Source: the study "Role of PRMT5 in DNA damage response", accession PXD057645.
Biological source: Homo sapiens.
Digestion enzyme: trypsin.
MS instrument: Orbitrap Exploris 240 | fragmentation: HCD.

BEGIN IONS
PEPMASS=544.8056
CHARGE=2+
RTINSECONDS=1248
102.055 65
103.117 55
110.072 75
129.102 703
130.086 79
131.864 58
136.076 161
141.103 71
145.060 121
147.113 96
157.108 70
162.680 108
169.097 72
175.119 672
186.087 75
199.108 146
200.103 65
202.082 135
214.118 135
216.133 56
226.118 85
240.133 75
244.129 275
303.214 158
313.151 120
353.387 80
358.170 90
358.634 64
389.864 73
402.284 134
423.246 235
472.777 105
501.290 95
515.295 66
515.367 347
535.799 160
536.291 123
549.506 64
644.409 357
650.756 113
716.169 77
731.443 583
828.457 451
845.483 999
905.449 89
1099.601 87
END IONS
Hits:
* SGVNSELVKR, probability 0.99
Explained intensity: 67%
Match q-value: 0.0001
Organism: Homo sapiens
Neutral mass: 1087.597 Da
Residues the ladder does not order: none
Ions assigned: 102.06 is imm(E); 145.06 is b_2; 157.11 is y_1-H2O; 175.12 is y_1; 202.08 is internal NS; 214.12 is internal VN; 216.13 is a_3; 226.12 is b_3-H2O; 244.13 is b_3; 303.21 is y_2; 358.17 is b_4; 402.28 is y_3; 423.25 is y_7^2; 472.78 is y_8^2; 501.29 is y_9^2; 515.37 is y_4; 535.80 is p-H2O^2; 536.29 is p-NH3^2; 644.41 is y_5; 731.44 is y_6; 828.46 is y_7-NH3; 845.48 is y_7